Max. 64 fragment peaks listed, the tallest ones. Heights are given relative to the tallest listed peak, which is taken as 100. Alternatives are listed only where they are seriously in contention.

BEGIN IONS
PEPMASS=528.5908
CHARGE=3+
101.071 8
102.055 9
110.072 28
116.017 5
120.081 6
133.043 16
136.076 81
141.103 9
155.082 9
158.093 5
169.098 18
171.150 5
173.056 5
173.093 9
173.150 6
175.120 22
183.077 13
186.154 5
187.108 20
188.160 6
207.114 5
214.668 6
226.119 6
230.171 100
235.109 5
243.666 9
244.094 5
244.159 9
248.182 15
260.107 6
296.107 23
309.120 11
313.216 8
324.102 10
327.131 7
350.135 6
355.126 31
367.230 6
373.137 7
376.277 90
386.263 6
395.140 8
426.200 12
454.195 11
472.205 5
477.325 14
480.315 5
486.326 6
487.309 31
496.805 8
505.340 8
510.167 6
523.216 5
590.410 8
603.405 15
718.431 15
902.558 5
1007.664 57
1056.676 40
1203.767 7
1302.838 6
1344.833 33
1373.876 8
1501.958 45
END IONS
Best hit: EAGDVC[Carbamidomethyl]YADVQK[TMT6plex]
Match probability: 90%
Other contenders: none close
Chemical formula: C64[13C]4H107N16[15N]O24S | Share of listed intensity explained: 47% | Bond coverage: 5 of 11 | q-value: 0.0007 | Observed mass: 1582.751 Da | Stretches of unproven order: E1-D4, C6-A8, V10-Q11
Fragment matches: imm(Q) 101.071 | a1 102.055 | imm(C(cam)) 133.043 | imm(Y) 136.076 | a2 173.093 | b2-H2O 183.077 | tag ion 230.171 | int. AGD 244.094 | y2-NH3++ 244.159 | int. YAD 350.135 | b4-H2O 355.126 | b4 373.137 | y1 376.277 | int. C[Carbamidomethyl]YA 395.140 | b5-H2O 454.195 | b5 472.205 | y2-H2O 486.326 | y2-NH3 487.309 | int. C[Carbamidomethyl]YAD 510.167 | y3 603.405 | y4 718.431

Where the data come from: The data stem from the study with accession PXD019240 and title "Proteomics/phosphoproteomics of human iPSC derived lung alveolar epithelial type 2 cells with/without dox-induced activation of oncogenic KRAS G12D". Sample organism: Homo sapiens. Recorded for this sample: strain: iPSC line with NKX2-1 GFP and SFTPC tdTomato reporters; material: iPSC-derived alveolar epithelial type 2 cells; genotype: doxycycline-inducible KRAS G12D in AAVS1; extract: whole proteome; tmt mix: doxycycline vs vehicle. The proteins had been digested by trypsin. Mass spectrometer: Q Exactive HF-X. Fragments with a clear isotope pattern were recalculated as singly charged ions.